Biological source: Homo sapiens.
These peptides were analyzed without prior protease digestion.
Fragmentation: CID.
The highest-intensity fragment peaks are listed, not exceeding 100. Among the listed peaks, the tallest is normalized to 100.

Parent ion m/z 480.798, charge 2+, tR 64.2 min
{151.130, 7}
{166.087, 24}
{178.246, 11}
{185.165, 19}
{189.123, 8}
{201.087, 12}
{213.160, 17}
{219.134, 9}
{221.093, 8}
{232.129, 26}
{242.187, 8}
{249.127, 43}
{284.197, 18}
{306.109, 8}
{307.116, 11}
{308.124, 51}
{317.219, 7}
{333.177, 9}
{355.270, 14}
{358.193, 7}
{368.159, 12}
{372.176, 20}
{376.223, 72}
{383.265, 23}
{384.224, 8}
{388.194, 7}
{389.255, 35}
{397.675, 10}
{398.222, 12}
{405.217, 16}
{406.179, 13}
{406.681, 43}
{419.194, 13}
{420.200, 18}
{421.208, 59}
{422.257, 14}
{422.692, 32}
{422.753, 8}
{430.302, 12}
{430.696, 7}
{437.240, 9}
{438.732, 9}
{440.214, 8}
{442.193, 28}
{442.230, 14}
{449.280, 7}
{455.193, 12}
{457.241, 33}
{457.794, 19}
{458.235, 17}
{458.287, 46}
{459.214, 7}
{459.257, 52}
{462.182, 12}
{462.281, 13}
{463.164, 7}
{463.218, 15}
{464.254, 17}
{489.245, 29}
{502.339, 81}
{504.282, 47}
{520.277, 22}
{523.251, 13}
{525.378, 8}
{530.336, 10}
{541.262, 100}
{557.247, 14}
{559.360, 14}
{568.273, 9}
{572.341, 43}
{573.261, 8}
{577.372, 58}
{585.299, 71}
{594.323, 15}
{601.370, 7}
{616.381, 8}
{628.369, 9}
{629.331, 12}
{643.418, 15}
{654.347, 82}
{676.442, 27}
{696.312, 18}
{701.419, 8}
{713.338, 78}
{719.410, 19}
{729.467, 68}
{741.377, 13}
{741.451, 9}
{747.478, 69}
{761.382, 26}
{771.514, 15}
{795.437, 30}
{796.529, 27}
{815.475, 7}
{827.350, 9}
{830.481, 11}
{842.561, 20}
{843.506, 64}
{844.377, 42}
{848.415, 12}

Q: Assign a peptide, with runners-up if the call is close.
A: KLFIGGLNV (99%)

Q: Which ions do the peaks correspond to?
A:
232.129  y2
242.187  b2
384.224  y4-H2O
389.255  b3
422.257  b8++
442.230  y5-NH3
459.257  y5
502.339  b4
559.360  b5
572.341  y6
616.381  b6
719.410  y7
729.467  b7
815.475  y8-NH3
843.506  b8

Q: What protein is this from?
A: Heterogeneous nuclear ribonucleoprotein A0 (HNRNPA0, Q13151), residues 8 to 16.

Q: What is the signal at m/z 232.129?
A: The peak at m/z 232.129 is assigned to y2, which represents the last 2 residues (NV), charge 1+.